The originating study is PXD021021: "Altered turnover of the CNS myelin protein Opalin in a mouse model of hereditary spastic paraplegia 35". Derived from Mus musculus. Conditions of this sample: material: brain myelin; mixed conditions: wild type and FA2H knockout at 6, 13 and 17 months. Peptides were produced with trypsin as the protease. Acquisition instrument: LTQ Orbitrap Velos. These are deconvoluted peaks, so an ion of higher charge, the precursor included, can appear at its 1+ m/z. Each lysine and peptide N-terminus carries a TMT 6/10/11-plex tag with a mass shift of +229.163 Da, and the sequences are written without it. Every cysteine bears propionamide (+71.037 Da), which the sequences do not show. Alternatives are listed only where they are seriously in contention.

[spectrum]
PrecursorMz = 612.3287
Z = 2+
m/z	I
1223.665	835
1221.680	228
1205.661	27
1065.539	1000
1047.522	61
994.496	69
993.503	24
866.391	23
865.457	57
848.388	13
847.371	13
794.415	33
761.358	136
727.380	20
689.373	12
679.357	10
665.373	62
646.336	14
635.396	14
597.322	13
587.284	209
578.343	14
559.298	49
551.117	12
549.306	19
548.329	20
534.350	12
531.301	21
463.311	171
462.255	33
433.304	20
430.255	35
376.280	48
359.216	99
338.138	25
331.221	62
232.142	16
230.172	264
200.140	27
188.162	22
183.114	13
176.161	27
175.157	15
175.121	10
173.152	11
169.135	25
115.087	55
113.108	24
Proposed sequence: EAESDSK
Chance of being right: 99%
PTMs: only the fixed ones; Precursor error: -1.5 ppm; Share of listed intensity explained: 48%; Measured neutral mass: 1222.643 Da; Stretches of unproven order: none
Ions assigned: {"whole tag": 230.172, "a1": 331.221, "b1": 359.216, "y1": 376.280, "b2": 430.255, "y2": 463.311, "a3": 531.301, "b3": 559.298, "y3": 578.343, "b4": 646.336, "y4": 665.373, "b5": 761.358, "y5": 794.415, "b6": 848.388, "y6": 865.457, "p": 1223.665}